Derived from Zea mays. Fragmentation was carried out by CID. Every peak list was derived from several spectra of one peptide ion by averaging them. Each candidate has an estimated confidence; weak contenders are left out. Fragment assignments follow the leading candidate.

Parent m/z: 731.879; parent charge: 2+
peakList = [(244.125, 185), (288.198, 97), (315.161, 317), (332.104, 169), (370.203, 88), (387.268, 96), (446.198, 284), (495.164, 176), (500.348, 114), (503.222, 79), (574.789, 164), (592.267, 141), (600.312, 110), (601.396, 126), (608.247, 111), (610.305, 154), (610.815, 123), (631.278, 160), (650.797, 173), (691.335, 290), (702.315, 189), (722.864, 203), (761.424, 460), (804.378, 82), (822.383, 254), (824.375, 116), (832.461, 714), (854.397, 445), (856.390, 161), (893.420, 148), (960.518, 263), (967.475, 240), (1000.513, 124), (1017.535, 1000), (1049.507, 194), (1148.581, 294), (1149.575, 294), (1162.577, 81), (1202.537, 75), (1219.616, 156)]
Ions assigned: 288.198 y2, 387.268 y3, 500.348 y4, 601.396 y5, 761.424 y6, 832.461 y7, 960.518 y8, 1017.535 y9, 1148.581 y10, 574.789 y10^2, 1219.616 y11, 610.305 y11^2, 244.125 b3, 315.161 b4, 446.198 b5, 503.222 b6, 631.278 b7, 702.315 b8, 1000.513 y9-17, 722.864 parent-18^2, 610.815 y11^2 iso1, 1149.575 y10 iso1
Proposed peptides:
  SGVAMGQAC[Carbamidomethyl]TIVLR | confident, 99%
Modifications: carbamidomethylation on C9
Chemical formula: C60H107N19O19S2
Share of listed intensity explained: 65%
Stretches of unproven order: S1-V3, L13-R14